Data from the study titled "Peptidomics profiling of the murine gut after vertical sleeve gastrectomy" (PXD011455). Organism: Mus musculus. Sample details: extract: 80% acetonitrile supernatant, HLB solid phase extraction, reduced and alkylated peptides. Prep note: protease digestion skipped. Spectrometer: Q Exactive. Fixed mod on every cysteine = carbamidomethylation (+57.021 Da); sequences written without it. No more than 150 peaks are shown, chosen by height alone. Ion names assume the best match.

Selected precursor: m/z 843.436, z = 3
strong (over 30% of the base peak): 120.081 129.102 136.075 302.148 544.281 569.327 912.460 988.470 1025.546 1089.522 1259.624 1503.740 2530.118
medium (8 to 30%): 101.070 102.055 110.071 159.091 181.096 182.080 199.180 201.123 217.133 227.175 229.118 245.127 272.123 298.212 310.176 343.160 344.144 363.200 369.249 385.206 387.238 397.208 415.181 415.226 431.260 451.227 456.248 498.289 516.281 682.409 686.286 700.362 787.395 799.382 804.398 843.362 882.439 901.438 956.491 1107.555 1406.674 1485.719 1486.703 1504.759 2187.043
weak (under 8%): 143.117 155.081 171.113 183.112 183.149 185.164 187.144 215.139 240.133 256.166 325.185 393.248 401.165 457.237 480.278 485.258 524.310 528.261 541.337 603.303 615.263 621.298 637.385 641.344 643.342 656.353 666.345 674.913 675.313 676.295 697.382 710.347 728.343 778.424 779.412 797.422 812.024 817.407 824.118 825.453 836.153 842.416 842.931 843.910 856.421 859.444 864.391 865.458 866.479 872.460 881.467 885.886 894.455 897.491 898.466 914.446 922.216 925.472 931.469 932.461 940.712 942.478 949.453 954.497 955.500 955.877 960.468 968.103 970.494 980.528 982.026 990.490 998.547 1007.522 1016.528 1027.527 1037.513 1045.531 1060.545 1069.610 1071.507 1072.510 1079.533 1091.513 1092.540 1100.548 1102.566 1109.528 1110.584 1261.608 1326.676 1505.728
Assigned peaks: y_1 +Y (182.080) | y_2 +K (310.176) | y_3 +S (397.208) | y_4 +F (544.281) | y_5 +V (643.342) | y_6 +G (700.362) | y_7 +S (787.395) | y_8 +N (901.438) | y_8^2 (451.227) | y_9 +S (988.470) | y_10 +T (1089.522) | y_12 +GI (1259.624) | y_13 +F (1406.674) | y_14 +P (1503.740) | b_2 +LL (227.175) | b_3 +A (298.212) | b_4 +A (369.249) | b_5 +E (498.289) | b_6 +A (569.327) | b_7 +I (682.409) | b_9 +DD (912.460) | b_10 +I (1025.546) | b_13 +PFG (1326.676) | y_10-H2O (1071.507) | y_14-H2O (1485.719) | y_14-NH3 (1486.703) | b_5-H2O (480.278) | b_9-H2O (894.455) | a_2 (199.180) | int GI-CO (143.117) | int GI (171.113) | int IT-CO (187.144) | int ID-CO (201.123) | int IT (215.139) | int PF-CO (217.133) | int ID (229.118) | int PF (245.127) | int LAA (256.166) | int AAE (272.123) | int PFG (302.148) | int AAEA (343.160) | int IDD (344.144) | int FSK (363.200) | int LAAE (385.206) | int AIDD (415.181) | int PFGIT (516.281) | immonium E (102.055) | immonium F (120.081) | immonium Y (136.075) | y_10-H2O iso1 (1072.510)
Possible sequences:
1. LLAAEAIDDIPFGITSNSGVFSKY (near certain)
Mods: none; Backbone bonds with an ion: 21 of 23; Residues the ladder does not order: none